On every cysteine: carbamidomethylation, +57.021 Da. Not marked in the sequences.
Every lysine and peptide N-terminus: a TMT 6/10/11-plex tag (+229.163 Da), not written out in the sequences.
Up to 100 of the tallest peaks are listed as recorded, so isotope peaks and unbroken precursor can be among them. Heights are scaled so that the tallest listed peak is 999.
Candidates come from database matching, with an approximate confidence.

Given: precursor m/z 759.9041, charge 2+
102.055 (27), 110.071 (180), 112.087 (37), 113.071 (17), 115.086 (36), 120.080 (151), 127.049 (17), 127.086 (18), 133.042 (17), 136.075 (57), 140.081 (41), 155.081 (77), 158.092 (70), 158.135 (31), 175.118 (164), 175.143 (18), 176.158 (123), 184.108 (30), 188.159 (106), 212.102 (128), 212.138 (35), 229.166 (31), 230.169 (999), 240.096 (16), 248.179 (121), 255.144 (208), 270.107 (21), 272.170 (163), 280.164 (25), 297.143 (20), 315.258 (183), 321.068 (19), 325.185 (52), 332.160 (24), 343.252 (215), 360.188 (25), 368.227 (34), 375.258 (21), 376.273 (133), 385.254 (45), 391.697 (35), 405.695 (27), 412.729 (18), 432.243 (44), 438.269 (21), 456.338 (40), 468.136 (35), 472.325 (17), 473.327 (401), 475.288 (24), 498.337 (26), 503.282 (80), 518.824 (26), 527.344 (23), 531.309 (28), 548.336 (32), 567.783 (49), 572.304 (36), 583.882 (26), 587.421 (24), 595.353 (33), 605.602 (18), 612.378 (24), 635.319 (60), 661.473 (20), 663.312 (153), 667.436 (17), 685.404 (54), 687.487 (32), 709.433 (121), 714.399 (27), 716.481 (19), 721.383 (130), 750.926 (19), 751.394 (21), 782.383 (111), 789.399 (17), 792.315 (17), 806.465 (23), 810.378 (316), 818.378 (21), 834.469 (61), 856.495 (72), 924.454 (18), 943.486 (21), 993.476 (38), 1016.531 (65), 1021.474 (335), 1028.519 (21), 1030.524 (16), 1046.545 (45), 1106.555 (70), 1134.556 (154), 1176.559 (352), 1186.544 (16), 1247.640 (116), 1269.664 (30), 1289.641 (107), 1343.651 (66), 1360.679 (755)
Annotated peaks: 175.118: y1 +R, 272.170: y2 +P, 385.254: y3 +L, 498.337: y4 +I, 612.378: y5 +N, 709.433: y6 +P, 856.495: y7 +F, 1016.531: y8 +C, 1176.559: y9 +C, 343.252: b1 +I, 503.282: b2 +C, 663.312: b3 +C, 810.378: b4 +F, 1021.474: b6 +PN, 1134.556: b7 +I, 1247.640: b8 +L, 158.092: y1-NH3, 255.144: y2-NH3, 368.227: y3-NH3, 595.353: y5-NH3, 315.258: a1, 475.288: a2, 635.319: a3, 782.383: a4, 993.476: a6, 1106.555: a7, 751.394: parent-NH3^2+, 325.185: internal-PNI, 438.269: internal-PNIL, 468.136: internal-CCF, 112.087: imm(R-NH3), 120.080: imm(F), 133.042: imm(C(cam)), 230.169: whole tag
Possible sequences: {"ICCFPNILPR": 0.90}
Formula: C65[13C]4H112N17[15N]O16S2
Error: -7.4 ppm
Matched intensity: 55%
Bonds covered: 9 of 9
Precursor neutral mass: 1517.794 Da
Residues the ladder does not order: none

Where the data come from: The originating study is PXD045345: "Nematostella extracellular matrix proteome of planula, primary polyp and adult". Sample species: Nematostella vectensis. Experimental condition: material: decellularized mesoglea (extracellular matrix). The proteins underwent trypsin digestion. The experiment used Q Exactive as its mass spectrometer.